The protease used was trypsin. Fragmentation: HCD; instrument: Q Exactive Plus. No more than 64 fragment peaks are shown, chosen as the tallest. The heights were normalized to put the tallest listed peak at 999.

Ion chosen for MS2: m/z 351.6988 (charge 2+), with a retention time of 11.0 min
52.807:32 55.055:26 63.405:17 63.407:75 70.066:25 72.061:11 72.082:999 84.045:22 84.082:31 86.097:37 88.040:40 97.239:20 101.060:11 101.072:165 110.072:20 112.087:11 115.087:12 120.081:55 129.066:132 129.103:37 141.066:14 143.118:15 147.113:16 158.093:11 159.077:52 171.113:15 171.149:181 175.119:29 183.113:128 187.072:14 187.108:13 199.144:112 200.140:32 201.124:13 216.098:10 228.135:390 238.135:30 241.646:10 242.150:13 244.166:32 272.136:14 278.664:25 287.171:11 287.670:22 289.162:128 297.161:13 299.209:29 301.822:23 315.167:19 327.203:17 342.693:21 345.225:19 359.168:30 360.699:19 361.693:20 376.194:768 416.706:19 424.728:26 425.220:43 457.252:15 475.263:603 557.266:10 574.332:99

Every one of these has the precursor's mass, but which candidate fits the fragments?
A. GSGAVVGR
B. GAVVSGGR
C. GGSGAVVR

B, peptide GAVVSGGR. Count the b and y ions that match: 1 for A, 10 for B and 1 for C.

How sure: almost certain
Assigned peaks:
| m/z | ion |
|---|---|
| 72.082 | immonium V |
| 101.072 | a2 |
| 112.087 | immonium R-NH3 |
| 129.066 | b2 |
| 143.118 | internal AV-CO |
| 158.093 | y1-NH3 |
| 171.113 | internal AV |
| 171.149 | internal VV-CO |
| 175.119 | y1 |
| 187.108 | internal VS |
| 199.144 | internal VV |
| 200.140 | a3 |
| 228.135 | b3 |
| 238.135 | y5(2+) |
| 272.136 | y3-NH3 |
| 278.664 | y6-H2O(2+) |
| 287.670 | y6(2+) |
| 289.162 | y3 |
| 299.209 | a4 |
| 327.203 | b4 |
| 342.693 | precursor-H2O(2+) |
| 359.168 | y4-NH3 |
| 376.194 | y4 |
| 457.252 | y5-H2O |
| 475.263 | y5 |
| 574.332 | y6 |